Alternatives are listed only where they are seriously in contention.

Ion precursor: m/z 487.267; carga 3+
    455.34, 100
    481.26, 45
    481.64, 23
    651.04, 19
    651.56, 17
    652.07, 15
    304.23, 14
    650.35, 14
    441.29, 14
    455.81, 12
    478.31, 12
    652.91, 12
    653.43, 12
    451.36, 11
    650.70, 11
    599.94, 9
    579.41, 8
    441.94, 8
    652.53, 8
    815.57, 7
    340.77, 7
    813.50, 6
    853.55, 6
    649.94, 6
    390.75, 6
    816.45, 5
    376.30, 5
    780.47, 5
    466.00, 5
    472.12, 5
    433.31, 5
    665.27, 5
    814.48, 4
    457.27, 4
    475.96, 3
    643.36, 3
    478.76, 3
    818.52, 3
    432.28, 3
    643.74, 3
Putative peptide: [TMTpro]-M[Oxidation]C[Carbamidomethyl]PATQK[TMTpro]
Posterior probability: 0.98
Modified residues: a TMTpro tag on the N-terminus, oxidation on M1, carbamidomethylation on C2 and a TMTpro tag on K7 | Share of listed intensity explained: 23% | Backbone bonds with an ion: 4 of 6 | Source protein: Pinin (PNN, Q9H307) | Position in protein: 248-254 | Neutral mass: 1458.779 Da
Peak labels: y3²⁺ 340.77, y4²⁺ 376.30, b4²⁺ 390.75, b5-H2O²⁺ 432.28, y1-H2O 433.31, b5²⁺ 441.29, y1 451.36, parent-H2O³⁺ 481.26, y2 579.41, b4 780.47

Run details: Sample from Homo sapiens. Digested with trypsin. MS instrument: Orbitrap Fusion Lumos | fragmentation: CID. Fragment masses are of low resolution, good to about 0.5 m/z.